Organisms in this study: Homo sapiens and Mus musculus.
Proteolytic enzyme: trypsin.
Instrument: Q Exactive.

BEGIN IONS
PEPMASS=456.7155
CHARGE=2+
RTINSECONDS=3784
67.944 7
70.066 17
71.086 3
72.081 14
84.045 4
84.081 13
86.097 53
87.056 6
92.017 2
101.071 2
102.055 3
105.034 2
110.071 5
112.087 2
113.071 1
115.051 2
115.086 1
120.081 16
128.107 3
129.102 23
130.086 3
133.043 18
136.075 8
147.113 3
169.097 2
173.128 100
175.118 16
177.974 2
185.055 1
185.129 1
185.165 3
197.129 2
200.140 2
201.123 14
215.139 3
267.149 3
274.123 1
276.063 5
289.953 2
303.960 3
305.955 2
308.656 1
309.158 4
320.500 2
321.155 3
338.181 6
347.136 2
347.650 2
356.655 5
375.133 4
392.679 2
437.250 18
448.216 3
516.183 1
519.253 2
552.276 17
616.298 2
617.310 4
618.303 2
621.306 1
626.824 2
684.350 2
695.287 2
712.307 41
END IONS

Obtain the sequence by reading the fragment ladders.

The precursor sits at m/z 456.7155 with charge 2+, so the neutral mass is 911.416 Da.

y ladder from the C-terminus, baseline water + proton = 19.018:
y1 175.118: +156.100 = R
y2 338.181: +163.063 = Y
y3 437.250: +99.069 = V
y4 552.276: +115.026 = D
y5 712.307: +160.031 = C(+57.02)
Beyond the last y ion, up to the whole peptide (MH+): 200.12 = a mass that would fit L/I + S, or T + V

These steps get as far as [200.12]C[Carbamidomethyl]DVYR, leaving the gaps open.

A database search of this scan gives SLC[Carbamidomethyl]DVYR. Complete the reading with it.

- SL: calculated 200.116, observed 200.12
Its calculated mass is 911.417 Da, and the precursor gives 911.416.

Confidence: high, 99%
Interpreted peaks: 72.08: V immonium, 86.10: L/I immonium, 112.09: R-NH3 immonium, 133.04: C(cam) immonium, 136.08: Y immonium, 173.13: a2, 175.12: y1, 201.12: b2, 274.12: LC[Carbamidomethyl] internal, 276.06: C[Carbamidomethyl]D internal, 321.16: y2-NH3, 338.18: y2, 347.65: y5-H2O++, 356.66: y5++, 375.13: C[Carbamidomethyl]DV internal, 437.25: y3, 552.28: y4, 712.31: y5